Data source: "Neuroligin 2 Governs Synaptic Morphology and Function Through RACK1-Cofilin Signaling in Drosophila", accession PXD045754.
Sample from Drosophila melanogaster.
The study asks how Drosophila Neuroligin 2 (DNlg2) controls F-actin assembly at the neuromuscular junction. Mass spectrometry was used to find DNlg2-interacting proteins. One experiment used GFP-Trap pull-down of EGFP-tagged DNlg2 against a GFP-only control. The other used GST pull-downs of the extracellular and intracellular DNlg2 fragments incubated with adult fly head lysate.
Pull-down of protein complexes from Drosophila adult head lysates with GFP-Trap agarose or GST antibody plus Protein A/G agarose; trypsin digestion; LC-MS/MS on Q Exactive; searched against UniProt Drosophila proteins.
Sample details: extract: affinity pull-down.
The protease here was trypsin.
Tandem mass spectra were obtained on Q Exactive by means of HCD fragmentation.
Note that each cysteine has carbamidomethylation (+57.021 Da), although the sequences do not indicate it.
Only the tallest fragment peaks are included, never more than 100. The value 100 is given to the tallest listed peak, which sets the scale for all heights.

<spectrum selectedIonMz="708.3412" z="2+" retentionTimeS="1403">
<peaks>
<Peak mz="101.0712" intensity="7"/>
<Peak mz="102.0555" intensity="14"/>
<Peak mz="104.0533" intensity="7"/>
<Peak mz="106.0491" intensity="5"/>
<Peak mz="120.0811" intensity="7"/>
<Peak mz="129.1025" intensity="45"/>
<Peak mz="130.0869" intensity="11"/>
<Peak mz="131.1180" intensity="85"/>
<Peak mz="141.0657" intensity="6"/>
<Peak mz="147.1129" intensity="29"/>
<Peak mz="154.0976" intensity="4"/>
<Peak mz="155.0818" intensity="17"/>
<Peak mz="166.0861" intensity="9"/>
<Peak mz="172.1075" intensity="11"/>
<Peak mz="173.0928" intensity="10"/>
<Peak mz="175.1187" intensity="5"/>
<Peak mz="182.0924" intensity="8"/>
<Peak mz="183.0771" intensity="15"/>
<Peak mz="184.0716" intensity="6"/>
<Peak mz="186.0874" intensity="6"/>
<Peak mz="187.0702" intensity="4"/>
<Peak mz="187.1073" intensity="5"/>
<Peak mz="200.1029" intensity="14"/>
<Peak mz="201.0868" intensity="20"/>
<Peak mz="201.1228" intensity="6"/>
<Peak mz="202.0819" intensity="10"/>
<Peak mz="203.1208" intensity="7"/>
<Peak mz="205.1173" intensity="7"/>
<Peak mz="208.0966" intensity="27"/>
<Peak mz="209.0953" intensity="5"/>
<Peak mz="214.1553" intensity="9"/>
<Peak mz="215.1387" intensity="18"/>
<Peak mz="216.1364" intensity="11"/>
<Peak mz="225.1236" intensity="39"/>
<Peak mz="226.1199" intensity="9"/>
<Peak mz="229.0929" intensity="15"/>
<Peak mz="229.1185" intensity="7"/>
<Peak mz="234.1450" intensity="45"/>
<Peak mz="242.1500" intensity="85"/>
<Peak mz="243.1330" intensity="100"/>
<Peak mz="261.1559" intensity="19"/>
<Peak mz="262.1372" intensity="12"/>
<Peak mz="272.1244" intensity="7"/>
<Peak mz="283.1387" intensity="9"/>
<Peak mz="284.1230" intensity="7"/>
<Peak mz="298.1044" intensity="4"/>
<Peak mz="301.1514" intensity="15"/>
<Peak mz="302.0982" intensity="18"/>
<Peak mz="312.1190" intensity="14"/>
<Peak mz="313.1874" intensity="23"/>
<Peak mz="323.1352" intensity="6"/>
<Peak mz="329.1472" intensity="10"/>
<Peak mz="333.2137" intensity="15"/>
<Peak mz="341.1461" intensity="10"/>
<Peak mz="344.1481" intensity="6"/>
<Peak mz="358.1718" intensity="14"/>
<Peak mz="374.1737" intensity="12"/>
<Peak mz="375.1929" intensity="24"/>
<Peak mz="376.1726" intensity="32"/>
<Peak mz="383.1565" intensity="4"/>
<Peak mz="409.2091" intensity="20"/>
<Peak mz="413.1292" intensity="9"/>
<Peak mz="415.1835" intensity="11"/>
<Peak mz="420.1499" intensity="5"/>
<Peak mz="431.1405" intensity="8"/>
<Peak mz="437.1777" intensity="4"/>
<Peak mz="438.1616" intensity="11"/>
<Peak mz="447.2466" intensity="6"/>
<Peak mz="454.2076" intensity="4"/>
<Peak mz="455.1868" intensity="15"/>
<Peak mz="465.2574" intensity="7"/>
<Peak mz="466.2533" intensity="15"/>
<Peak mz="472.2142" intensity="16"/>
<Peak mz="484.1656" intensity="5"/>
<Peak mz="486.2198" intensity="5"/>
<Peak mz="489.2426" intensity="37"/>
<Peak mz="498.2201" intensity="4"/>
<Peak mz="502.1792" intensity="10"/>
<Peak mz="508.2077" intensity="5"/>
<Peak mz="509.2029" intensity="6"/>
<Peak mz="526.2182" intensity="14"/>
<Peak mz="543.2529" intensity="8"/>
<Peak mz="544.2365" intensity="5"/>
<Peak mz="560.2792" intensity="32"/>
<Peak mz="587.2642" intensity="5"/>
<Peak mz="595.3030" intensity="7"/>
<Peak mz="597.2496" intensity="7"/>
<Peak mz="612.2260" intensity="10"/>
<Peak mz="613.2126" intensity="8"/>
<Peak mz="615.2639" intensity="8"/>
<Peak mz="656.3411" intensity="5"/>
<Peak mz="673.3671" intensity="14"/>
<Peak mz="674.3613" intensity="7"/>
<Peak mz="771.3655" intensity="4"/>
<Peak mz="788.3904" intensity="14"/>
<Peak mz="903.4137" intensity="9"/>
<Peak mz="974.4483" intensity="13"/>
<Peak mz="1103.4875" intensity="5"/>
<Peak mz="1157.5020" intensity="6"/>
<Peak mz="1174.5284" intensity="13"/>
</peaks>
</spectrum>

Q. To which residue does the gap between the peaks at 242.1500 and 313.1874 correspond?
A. Subtraction gives 71.0374, which matches the residue mass of alanine (A) (71.0371).

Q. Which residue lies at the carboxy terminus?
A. Lysine, symbol K.

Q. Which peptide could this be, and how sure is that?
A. IQAEADDLANNNK [secure, 99%]

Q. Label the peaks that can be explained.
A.
101.07 Imm-Q
102.06 Imm-E
129.10 y1-H2O
130.09 y1-NH3
147.11 y1
214.16 a2
225.12 b2-NH3
242.15 b2
261.16 y2
272.12 internal AEA
302.10 internal ADD
313.19 b3
329.15 internal QAE
344.15 internal DDL
358.17 y3-NH3
415.18 internal ADDL
431.14 internal EADD
472.21 y4-NH3
489.24 y4
543.25 y5-NH3
560.28 y5
656.34 y6-NH3
673.37 y6
771.37 y7-NH3
788.39 y7
903.41 y8
974.45 y9
1103.49 y10
1157.50 y11-NH3
1174.53 y11